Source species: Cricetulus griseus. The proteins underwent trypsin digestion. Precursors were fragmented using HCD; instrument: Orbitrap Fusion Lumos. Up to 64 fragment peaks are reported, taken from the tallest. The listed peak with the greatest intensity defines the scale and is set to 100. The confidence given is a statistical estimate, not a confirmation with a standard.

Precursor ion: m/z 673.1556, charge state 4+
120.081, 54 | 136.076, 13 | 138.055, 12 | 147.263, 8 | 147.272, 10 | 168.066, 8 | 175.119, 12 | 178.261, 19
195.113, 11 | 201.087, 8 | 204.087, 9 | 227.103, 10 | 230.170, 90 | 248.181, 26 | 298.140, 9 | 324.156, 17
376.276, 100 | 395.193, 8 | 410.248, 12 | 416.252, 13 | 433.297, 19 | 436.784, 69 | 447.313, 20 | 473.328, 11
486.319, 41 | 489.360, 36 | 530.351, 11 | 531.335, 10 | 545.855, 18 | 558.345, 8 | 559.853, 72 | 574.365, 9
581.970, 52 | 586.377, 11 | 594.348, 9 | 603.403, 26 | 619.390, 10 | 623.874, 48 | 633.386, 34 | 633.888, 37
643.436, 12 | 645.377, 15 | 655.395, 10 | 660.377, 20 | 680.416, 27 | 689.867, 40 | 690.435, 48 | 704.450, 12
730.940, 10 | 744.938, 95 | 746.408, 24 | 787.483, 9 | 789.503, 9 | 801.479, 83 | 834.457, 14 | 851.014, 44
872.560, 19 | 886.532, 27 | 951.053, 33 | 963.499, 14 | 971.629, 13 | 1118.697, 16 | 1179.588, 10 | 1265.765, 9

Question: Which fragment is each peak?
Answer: 376.276 (y1 +K(tmt)), 489.360 (y2 +L), 603.403 (y3 +N), 690.435 (y4 +S), 789.503 (y5 +V), 531.335 (b3 +(tmt)-TSL), 660.377 (b4 +E), 623.874 (b7^2 +TQK(tmt)), 680.416 (b8^2 +L), 744.938 (b9^2 +E), 801.479 (b10^2 +L), 851.014 (b11^2 +V), 886.532 (b12^2 +A), 951.053 (b13^2 +E), 586.377 (y3-17), 230.170 (intact tag)

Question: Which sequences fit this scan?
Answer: (tmt)-TSLETQK(tmt)LELVAEVSNLK(tmt)
Confidence in the match: 99%

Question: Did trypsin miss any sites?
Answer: The peptide has 1, after K7.

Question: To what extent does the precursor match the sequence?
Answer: That is an error of +1.9 ppm, since the calculated m/z is 673.1543.